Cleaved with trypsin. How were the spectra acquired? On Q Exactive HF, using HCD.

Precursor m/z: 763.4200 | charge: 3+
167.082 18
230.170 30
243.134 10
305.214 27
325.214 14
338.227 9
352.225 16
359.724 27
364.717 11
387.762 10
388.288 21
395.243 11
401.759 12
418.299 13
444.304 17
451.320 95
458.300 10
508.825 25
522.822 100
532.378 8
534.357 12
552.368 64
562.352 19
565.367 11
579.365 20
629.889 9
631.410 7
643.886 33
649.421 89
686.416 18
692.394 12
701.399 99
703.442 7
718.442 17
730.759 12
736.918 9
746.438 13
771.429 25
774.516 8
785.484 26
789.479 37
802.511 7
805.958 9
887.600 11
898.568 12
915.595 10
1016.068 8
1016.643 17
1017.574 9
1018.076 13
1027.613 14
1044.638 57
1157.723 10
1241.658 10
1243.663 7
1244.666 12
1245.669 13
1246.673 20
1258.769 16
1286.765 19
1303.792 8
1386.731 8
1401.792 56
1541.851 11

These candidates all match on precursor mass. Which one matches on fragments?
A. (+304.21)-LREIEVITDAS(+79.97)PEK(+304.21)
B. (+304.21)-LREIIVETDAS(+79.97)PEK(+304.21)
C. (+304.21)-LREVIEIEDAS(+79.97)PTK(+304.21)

C fits best.

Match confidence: almost certain
Explained peaks: 522.822 b6^2 | 701.399 b9^2 | 451.320 y1 | 649.421 y3 | 552.368 y2 | 1044.638 b6 | 1401.792 b9 | 789.479 y5-H3PO4 | 643.886 b8^2 | 359.724 y4-H3PO4^2 | 305.214 whole tag | 785.484 b4-NH3 | 771.429 b11-H3PO4^2 | 579.365 b7^2 | 1286.765 b8 | 686.416 b3-NH3 | 718.442 y4-H3PO4 | 1016.643 a6 | 1258.769 a8 | 352.225 b3^2 | 325.214 y3^2 | 1027.613 b6-NH3 | 418.299 b1 | 534.357 y2-H2O | 401.759 b4^2 | 730.759 prec-H3PO4^3 | 898.568 b5-NH3 | 692.394 b9-H2O^2 | 1541.851 b11-H3PO4 | 395.243 y5-H3PO4^2 | 887.600 a5 | 1157.723 b7 | 458.300 b5^2 | 243.134 IE internal | 915.595 b5 | 736.918 b10^2 | 774.516 a4 | 703.442 b3 | 631.410 y3-H2O | 802.511 b4